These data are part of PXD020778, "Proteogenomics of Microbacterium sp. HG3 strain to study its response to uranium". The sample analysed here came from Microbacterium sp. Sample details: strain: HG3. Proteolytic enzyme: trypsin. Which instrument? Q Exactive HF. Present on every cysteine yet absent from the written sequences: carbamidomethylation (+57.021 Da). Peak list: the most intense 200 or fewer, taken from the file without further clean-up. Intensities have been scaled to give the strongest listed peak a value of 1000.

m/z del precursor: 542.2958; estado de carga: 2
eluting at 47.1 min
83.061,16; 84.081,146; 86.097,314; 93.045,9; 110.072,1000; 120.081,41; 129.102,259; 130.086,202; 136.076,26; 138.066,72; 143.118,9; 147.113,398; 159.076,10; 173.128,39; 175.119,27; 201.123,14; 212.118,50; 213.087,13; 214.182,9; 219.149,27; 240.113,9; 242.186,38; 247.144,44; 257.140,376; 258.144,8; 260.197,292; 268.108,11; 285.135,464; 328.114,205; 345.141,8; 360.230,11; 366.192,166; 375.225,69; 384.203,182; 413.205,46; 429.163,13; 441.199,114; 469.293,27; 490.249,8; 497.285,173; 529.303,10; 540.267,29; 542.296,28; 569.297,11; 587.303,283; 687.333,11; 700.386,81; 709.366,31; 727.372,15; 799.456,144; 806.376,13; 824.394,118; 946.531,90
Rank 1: HFVLPDDIK (confident, 99%)
Mods: none; Bonds covered: 8 of 8; Observed mass: 1082.577 Da
Fragment assignments: [(84.081, "imm(K-17)"), (86.097, "imm(L/I)"), (110.072, "imm(H)"), (120.081, "imm(F)"), (129.102, "y1-18"), (130.086, "y1-17"), (147.113, "y1"), (213.087, "internal PD"), (219.149, "internal FV-28"), (242.186, "y2-18"), (247.144, "internal FV"), (257.140, "a2"), (258.144, "a2 iso1"), (260.197, "y2"), (285.135, "b2"), (328.114, "internal PDD"), (360.230, "internal FVL"), (366.192, "b3-18"), (375.225, "y3"), (384.203, "b3"), (441.199, "internal LPDD"), (469.293, "a4"), (490.249, "y4"), (497.285, "b4"), (542.296, "parent^2"), (569.297, "y5-18"), (587.303, "y5"), (700.386, "y6"), (709.366, "b6"), (799.456, "y7"), (806.376, "b7-18"), (824.394, "b7"), (946.531, "y8")]